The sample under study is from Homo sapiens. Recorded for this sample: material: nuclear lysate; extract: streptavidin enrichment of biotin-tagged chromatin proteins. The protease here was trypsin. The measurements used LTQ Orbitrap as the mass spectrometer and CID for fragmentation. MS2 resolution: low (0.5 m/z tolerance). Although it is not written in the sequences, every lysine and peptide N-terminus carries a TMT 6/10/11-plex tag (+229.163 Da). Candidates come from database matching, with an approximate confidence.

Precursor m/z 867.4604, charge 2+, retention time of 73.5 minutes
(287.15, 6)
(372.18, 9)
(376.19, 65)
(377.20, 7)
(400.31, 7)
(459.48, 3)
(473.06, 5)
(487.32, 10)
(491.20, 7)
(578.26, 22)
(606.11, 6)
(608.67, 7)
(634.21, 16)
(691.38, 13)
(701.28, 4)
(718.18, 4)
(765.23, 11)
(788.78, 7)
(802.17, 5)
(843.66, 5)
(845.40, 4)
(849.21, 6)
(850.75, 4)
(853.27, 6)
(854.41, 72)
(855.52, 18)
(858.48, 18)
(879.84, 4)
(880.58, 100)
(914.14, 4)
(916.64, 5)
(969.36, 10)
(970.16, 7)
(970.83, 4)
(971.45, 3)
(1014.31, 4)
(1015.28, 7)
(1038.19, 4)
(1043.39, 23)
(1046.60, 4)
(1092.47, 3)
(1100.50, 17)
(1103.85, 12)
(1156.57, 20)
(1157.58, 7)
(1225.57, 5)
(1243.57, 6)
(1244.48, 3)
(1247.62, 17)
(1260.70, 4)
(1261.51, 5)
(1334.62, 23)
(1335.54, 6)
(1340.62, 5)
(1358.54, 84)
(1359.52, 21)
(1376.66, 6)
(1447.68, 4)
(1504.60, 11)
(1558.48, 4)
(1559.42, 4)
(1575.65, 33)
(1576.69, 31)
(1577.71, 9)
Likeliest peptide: GISFMDYLSDK - near certain
Modified residues: only the fixed ones
Molecular formula: C73[13C]8H126N14[15N]2O23S
Error: -2.8 ppm
Protein match: Bridge-like lipid transfer protein family member 3B (BLTP3B, A0JNW5)
Annotated peaks: 287.15 (b1); 372.18 (a2); 376.19 (y1); 377.20 (y1+i); 400.31 (b2); 487.32 (b3); 491.20 (y2); 578.26 (y3); 634.21 (b4); 691.38 (y4); 765.23 (b5); 854.41 (y5); 855.52 (y5+i); 858.48 (precursor-H2O²⁺); 969.36 (y6); 1043.39 (b7); 1100.50 (y7); 1156.57 (b8); 1157.58 (b8+i); 1225.57 (b9-H2O); 1243.57 (b9); 1244.48 (b9+i); 1247.62 (y8); 1334.62 (y9); 1335.54 (y9+i); 1340.62 (b10-H2O); 1358.54 (b10); 1359.52 (b10+i); 1447.68 (y10)